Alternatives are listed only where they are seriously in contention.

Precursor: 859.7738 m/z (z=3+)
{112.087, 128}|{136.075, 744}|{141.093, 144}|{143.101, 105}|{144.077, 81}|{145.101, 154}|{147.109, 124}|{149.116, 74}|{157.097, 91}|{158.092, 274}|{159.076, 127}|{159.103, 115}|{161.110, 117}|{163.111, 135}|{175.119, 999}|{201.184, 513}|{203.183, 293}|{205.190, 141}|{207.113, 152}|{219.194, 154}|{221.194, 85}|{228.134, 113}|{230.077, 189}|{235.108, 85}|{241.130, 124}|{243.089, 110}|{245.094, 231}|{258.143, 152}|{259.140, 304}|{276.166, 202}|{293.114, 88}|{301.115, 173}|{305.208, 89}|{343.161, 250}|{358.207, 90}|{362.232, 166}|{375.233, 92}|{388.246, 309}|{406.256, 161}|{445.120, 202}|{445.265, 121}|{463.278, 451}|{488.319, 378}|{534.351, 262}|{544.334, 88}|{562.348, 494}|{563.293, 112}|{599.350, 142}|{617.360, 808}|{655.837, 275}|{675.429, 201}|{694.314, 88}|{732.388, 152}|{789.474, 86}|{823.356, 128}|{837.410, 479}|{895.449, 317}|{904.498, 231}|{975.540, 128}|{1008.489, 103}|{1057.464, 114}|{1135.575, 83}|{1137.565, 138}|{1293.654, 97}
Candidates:
1) [iTRAQ8plex]-TGVLNDAYESATRYDELVTR (confident, 99%)
Modifications: an iTRAQ 8-plex tag on the N-terminus | Elemental formula: C104[13C]7H177N30[15N]O39 | Share of listed intensity explained: 69% | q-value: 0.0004 | Protein: Nesprin-2 (Syne2, A0A8I5ZNW6) | Protein positions: 3252-3271 | Precursor neutral mass: 2576.300 Da | Order taken from the database: Y8-E9, S10-R13
Fragment annotation:
175.12: y1
276.17: y2
375.23: y3
488.32: y4
617.36: y5
732.39: y6
895.45: y7
655.84: y11 2+
837.41: y14 2+
1008.49: y17 2+
406.26: b1
463.28: b2
562.35: b3
675.43: b4
789.47: b5
904.50: b6
975.54: b7
158.09: y1-NH3
259.14: y2-NH3
358.21: y3-NH3
599.35: y5-H2O
1135.58: y9-NH3
1293.65: y11-NH3
445.27: b2-H2O
544.33: b3-H2O
534.35: a3
157.10: GV internal
159.08: SA internal
207.11: AY-CO internal
228.13: LN internal
230.08: ND internal
235.11: AY internal
293.11: YE internal
301.12: NDA internal
343.16: LND internal
112.09: imm. R-NH3
136.08: imm. Y
305.21: intact tag

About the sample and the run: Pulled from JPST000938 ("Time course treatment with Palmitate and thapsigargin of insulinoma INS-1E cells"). The sample comes from Rattus rattus. Recorded for this sample: material: INS-1E insulinoma cells; strain: INS-1E. Proteolysis: trypsin. The fragmentation method was HCD, and the measurements were made on LTQ Orbitrap Velos.